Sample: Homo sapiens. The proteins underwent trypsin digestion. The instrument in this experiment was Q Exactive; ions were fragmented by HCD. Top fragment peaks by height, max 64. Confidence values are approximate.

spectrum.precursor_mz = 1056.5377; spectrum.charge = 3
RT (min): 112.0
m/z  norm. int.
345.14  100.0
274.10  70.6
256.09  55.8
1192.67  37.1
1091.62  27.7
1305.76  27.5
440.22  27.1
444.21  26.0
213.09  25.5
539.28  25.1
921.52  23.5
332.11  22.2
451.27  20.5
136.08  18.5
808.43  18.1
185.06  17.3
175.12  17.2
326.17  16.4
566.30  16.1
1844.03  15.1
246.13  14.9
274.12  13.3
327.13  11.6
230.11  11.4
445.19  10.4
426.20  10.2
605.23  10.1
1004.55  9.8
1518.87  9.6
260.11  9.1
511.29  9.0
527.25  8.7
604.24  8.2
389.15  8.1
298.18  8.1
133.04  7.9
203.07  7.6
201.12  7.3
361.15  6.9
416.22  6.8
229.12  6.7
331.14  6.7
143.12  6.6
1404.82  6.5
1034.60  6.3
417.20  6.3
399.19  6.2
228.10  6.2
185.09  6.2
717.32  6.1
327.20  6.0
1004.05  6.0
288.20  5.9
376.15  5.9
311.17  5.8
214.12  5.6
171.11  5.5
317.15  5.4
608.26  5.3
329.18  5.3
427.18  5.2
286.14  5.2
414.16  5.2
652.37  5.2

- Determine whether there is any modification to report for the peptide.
  Yes, list carbamidomethylation on C6 and a diglycine remnant of ubiquitin on K23.

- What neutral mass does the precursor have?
  First m/z − 1.00728, then × 3: 3166.591 Da.

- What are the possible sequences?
  DSAAVC(+57.02)LSEDLYPDINVITGILK(+114.04)DYLR
ID confidence: 99%
Next best: none close

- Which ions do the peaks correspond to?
  133.04 (imm C(cam)), 136.08 (imm Y), 143.12 (int(AV-28)), 171.11 (int(AV)), 175.12 (y1), 185.06 (b2-18), 185.09 (int(PD-28)), 201.12 (int(LS)), 203.07 (b2), 213.09 (int(PD)), 214.12 (int(NV)), 229.12 (int(DL)), 230.11 (int(SAA)), 246.13 (int(C(+57.02)L-28)), 256.09 (b3-18), 260.11 (int(VC(+57.02))), 274.10 (b3), 274.12 (int(C(+57.02)L)), 288.20 (y2), 317.15 (a4), 326.17 (int(PDI)), 327.13 (b4-18), 327.20 (int(INV)), 329.18 (int(SAAV)), 331.14 (int(AVC(+57.02))), 332.11 (int(SED)), 345.14 (b4), 361.15 (int(C(+57.02)LS)), 376.15 (int(YPD)), 416.22 (a5), 426.20 (b5-18), 440.22 (int(PDIN)), 444.21 (b5), 451.27 (y3), 539.28 (int(PDINV)), 566.30 (y4), 604.24 (b6), 652.37 (int(PDINVI)), 717.32 (b7), 808.43 (y5), 921.52 (y6), 1004.05 (y16^2), 1004.55 (y16^2 isotope), 1034.60 (y7), 1091.62 (y8), 1192.67 (y9), 1305.76 (y10), 1404.82 (y11), 1518.87 (y12), 1844.03 (y15)

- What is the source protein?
  Rho GTPase-activating protein SYDE1 (SYDE1, Q6ZW31), residues 454 to 480.

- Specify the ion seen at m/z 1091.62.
  Ion y8 is the peak at m/z 1091.62: the last 8 residues (GILKDYLR), charge 1+.

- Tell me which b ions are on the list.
  b2, b3, b4, b5, b6 and b7.